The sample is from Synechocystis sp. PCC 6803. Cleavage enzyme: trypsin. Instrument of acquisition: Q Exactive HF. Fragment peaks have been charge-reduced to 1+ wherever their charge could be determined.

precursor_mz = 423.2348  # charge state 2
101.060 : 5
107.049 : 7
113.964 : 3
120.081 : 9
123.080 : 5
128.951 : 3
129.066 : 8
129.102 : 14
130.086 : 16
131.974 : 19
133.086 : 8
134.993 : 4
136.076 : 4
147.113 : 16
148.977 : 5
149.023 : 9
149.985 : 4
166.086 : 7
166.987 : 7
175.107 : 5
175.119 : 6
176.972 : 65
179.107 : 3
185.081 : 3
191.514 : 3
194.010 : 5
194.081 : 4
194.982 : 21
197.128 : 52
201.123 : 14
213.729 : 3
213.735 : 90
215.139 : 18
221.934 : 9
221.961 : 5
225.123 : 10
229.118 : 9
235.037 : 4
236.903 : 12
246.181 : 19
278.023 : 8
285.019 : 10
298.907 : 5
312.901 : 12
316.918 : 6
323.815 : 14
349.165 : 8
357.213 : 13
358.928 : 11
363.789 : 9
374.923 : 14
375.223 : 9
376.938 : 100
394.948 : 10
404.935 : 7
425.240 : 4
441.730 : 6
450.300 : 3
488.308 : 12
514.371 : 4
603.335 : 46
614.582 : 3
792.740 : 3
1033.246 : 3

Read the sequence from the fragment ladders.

With m/z 423.2348 and charge 2+, the precursor has a neutral mass of 844.455 Da.

y ladder, starting at 19.018 for water plus a proton, read from the C-terminus:
y1 147.113: +128.095 = K
y2 246.181: +99.068 = V
y3 375.223: +129.042 = E
y4 488.308: +113.085 = L/I
y5 603.335: +115.027 = D
Delta (MH+ - last y): 242.13 = a gap, perhaps E + L/I, or K + N

The steps fix [242.13 Da]DLEVK, where a mass stands for residues that they leave open. L = Leu or Ile.

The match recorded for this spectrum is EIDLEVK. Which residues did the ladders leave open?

EI accounts for the 242.13 gap (calc. 242.127).
Its calculated mass is 844.454 Da, and the precursor gives 844.455.

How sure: very strong
Fragment annotation:
mz,ion
147.11,y1
246.18,y2
375.22,y3
488.31,y4
603.34,y5
129.10,y1-H2O
130.09,y1-NH3
357.21,y3-H2O
225.12,b2-H2O
215.14,a2